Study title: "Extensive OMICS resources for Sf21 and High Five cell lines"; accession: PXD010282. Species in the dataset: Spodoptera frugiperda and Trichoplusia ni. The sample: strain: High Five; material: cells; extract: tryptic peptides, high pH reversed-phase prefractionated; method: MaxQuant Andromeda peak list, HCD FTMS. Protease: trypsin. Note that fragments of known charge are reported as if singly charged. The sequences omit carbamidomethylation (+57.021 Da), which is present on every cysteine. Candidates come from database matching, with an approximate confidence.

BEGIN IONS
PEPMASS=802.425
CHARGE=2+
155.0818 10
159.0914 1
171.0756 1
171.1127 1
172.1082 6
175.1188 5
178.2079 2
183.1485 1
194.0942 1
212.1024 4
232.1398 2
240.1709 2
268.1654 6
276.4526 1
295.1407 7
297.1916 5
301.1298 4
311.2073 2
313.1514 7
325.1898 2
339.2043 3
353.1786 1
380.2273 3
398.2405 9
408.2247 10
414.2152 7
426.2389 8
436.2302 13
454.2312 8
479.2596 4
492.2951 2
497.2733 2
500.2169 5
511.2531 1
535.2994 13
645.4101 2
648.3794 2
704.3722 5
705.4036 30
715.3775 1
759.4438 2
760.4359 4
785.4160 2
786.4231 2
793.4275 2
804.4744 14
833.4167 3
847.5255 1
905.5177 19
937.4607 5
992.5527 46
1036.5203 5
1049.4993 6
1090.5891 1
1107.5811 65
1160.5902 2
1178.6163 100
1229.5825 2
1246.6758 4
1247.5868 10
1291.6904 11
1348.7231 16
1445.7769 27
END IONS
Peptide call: TGPGLADSTVGIVGFGR, probability 99%
Modifications: none
Chemical formula: C70H114N20O23
Monoisotopic mass: 1602.8366 Da
Matched intensity: 81%
Bond coverage: 14 of 16
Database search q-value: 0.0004
Organism: Trichoplusia ni
Residues the ladder does not order: T1-G2, G14-F15
Peak labels:
y1+ +R: 175.12
y2+ +G: 232.14
y4+ +GF: 436.23
y5+ +V: 535.30
y6+ +I: 648.38
y7+ +G: 705.40
y8+ +V: 804.47
y9+ +T: 905.52
y10+ +S: 992.55
y11+ +D: 1107.58
y12+ +A: 1178.62
y13+ +L: 1291.69
y14+ +G: 1348.72
y15+ +P: 1445.78
b4+: 313.15
b5+ +L: 426.24
b6+ +A: 497.27
b4-H2O+: 295.14
b5-H2O+: 408.22
b6-H2O+: 479.26
a5+: 398.24
prec-H2O++: 793.43
int(GP): 155.08
int(GL): 171.11
int(GPG): 212.10
int(PGL): 268.17
int(GPGL): 325.19
int(PGLA): 339.20
int(PGLAD): 454.23